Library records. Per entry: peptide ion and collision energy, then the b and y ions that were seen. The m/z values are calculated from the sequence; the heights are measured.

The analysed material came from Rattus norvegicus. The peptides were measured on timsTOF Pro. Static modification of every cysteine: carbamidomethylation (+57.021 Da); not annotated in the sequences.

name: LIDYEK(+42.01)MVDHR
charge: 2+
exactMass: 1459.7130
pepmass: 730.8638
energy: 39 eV
x: [526.273,827.419,505.266,935.454,312.178,804.414,634.308,657.314,1149.550,1119.525,427.205,342.202,956.462,1234.552,227.175,1034.523,1347.636]
intensity: [999,763,614,533,506,506,493,472,419,412,358,324,304,290,270,203,61]
annotation: ["y4","y6","b4","b7","y2","b6","b5","y5","b9","y8","y3","b3","y7","y9","b2","b8","y10"]

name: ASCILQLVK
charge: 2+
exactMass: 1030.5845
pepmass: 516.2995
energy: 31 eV
x: [873.523,600.408,713.492,319.107,359.265,960.555,487.324]
intensity: [999,632,431,380,330,105,41]
annotation: ["y7","y5","y6","b3","y3","y8","y4"]

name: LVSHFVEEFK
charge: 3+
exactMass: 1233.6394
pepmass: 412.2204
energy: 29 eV
x: [798.403,471.240,294.181,468.235,423.224,437.251,651.335,511.751,552.266]
intensity: [999,804,711,635,500,381,372,322,237]
annotation: ["y6","b8²⁺","y2","y7²⁺","y3","b4","y5","y8²⁺","y4"]

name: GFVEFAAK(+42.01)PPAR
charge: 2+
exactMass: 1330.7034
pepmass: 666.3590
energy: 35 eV
x: [752.441,440.262,610.367,304.166,681.404,899.510,1028.552,343.209,433.208,722.351,651.314,580.277,1127.621,892.456]
intensity: [999,882,834,806,744,710,661,627,558,407,324,289,262,214]
annotation: ["y7","y4","y5","b3","y6","y8","y9","y3","b4","b7","b6","b5","y10","b8"]

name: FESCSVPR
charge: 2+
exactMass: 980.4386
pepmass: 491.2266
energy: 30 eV
x: [705.335,834.377,458.272,277.118,618.303,272.172]
intensity: [999,619,588,544,405,398]
annotation: ["y6","y7","y4","b2","y5","y2"]

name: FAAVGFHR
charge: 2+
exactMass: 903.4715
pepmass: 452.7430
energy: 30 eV
x: [516.268,615.336,686.373,757.410,312.178,219.113,290.150,446.240,459.246]
intensity: [999,768,684,345,322,268,211,181,131]
annotation: ["y4","y5","y6","y7","y2","b2","b3","b5","y3"]

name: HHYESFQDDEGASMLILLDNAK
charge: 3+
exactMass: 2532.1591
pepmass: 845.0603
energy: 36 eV
x: [522.712,673.258,447.220,708.776,801.331,559.318,1194.034,580.226,332.193,644.747,1043.981,673.388,899.556,874.354,1117.629,786.472,560.304]
intensity: [999,876,842,819,819,786,752,696,618,618,606,550,460,404,382,236,123]
annotation: ["b8²⁺","b11²⁺","y4","b12²⁺","b6","y10²⁺","b21²⁺","b9²⁺","y3","b10²⁺","b18²⁺","y6","y8","b15²⁺","y10","y7","y5"]

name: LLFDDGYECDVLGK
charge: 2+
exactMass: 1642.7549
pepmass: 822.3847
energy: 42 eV
x: [204.134,227.175,691.344,604.298,953.425,416.287,1270.526,661.319,374.244,489.271,317.218,983.450,820.387,1040.472,824.383,1417.594,1155.499]
intensity: [999,505,448,344,344,333,333,327,316,287,258,224,190,184,126,103,57]
annotation: ["y2","b2","y6","b5","b8","y4","y11","b6","b3","b4","y3","y8","y7","y9","b7","y12","y10"]

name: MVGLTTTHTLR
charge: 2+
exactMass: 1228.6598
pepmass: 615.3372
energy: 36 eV
x: [829.453,526.310,728.405,288.138,627.357,389.251,401.222,999.558,1098.627,288.203,942.537]
intensity: [999,519,463,424,407,380,374,324,296,268,229]
annotation: ["y7","y4","y6","b3","y5","y3","b4","y9","y10","y2","y8"]

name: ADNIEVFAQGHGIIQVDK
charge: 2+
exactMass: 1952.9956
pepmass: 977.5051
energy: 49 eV
x: [543.241,642.309,489.267,301.114,361.208,1239.575,1540.812,414.198,772.456,909.515,860.415,1094.595,789.378,966.537,602.351,1312.701,1352.659,1593.802,1165.632]
intensity: [999,958,855,773,598,598,556,536,525,505,474,433,371,278,247,216,216,216,93]
annotation: ["b5","b6","y4","b3","y3","b12","y14","b4","y7","y8","b8","y10","b7","y9","y5","y12","b13","b15","y11"]